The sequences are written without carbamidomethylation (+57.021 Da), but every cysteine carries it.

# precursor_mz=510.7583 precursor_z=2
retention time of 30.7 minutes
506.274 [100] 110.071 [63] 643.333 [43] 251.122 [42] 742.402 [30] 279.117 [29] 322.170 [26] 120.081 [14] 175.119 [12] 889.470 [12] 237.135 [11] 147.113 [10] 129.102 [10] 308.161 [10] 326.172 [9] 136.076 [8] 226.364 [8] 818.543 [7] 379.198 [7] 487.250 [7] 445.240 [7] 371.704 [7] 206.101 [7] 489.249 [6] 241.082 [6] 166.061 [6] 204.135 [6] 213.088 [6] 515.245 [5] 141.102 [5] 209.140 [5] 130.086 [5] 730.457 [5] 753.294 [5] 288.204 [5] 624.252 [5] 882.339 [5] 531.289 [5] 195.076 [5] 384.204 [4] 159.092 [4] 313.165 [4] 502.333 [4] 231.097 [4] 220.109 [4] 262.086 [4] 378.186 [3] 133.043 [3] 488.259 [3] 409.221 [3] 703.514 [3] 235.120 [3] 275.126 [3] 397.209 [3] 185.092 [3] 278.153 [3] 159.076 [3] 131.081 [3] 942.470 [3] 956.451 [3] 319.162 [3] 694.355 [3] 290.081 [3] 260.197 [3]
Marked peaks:
m/z 110.071: H immonium
m/z 120.081: F immonium
m/z 175.119: y1
m/z 185.092: int(PS)
m/z 209.140: int(VH-28)
m/z 235.120: int(HP)
m/z 237.135: int(VH)
m/z 251.122: a2
m/z 279.117: b2
m/z 313.165: y5-18^2
m/z 322.170: y5^2
m/z 371.704: y6^2
m/z 378.186: b3
m/z 384.204: int(FVH)
m/z 409.221: y3
m/z 445.240: y7^2
m/z 487.250: a4
m/z 488.259: y4-18
m/z 489.249: y4-17
m/z 506.274: y4
m/z 515.245: b4
m/z 643.333: y5
m/z 742.402: y6
m/z 889.470: y7
Possible identities:
1. MFVHPSFR | 99%
Modifications: none
Theoretical neutral mass: 1019.5011 Da
Intensity explained: 69%
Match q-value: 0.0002
Protein match: Protein TANC2 (TANC2, Q9HCD6)
Species: Homo sapiens
Order not shown by the fragments: S6-F7

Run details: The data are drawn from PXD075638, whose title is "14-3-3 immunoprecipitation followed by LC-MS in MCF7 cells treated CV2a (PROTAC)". Organism(s): Homo sapiens. The sample: strain: MCF7; material: cells; extract: pan-14-3-3 immunoprecipitation. Digestion protease: trypsin. MS2 spectra: HCD, acquired on Orbitrap Exploris 480.